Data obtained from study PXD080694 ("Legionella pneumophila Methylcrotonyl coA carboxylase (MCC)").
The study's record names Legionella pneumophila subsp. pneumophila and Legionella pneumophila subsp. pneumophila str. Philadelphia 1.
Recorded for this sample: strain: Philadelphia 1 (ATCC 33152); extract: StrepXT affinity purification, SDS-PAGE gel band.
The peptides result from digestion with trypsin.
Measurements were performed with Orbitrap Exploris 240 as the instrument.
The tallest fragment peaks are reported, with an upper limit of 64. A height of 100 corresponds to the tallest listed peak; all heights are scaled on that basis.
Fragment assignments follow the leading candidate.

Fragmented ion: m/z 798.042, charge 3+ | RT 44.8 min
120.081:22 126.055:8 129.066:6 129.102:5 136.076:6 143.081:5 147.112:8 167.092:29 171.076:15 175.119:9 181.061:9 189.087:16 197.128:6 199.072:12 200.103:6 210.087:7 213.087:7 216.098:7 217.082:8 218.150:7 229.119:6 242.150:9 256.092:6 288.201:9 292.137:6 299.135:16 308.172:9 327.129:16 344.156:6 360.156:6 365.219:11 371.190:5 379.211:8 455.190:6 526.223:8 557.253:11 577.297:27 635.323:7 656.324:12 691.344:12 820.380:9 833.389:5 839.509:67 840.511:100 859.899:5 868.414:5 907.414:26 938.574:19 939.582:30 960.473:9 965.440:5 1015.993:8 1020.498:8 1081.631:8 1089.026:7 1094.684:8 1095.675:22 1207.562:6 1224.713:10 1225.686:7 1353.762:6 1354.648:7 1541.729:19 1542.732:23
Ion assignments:
147.112 y1 +K
218.150 y2 +A
365.219 y3 +F
577.297 y5 +PD
691.344 y6 +N
820.380 y7 +E
907.414 y8 +S
1020.498 y9 +L
1541.729 y14
868.414 y15^2+ +H(cam)
960.473 y17^2+ +AI
217.082 b2 +ES
129.102 y1-H2O
859.899 y15-NH3^2+
1015.993 y18-NH3^2+
199.072 b2-H2O
256.092 b3-H2O
327.129 b4-H2O
455.190 b5-H2O
526.223 b6-H2O
833.389 b8-H2O
1207.562 b12-H2O
189.087 a2
216.098 internal-SGA
344.156 internal-SGAQ
360.156 internal-PDF
379.211 internal-AIH(cam)
120.081 Imm-F
136.076 Imm-Y
1542.732 y14 isotope
Assignment: ESGAQAIH(cam)PGYGFLSENPDFAK (prob. 90%)
Mods: carbamidomethylation on H8 | Elemental formula: C107H154N28O35 | Theoretical neutral mass: 2391.1131 Da | Intensity explained: 39% | Bond coverage: 12 of 21 | From protein: Biotin carboxylase (lpg1829, Q5ZUG9) | Residues: 95-116 | Precursor neutral mass: 2391.104 Da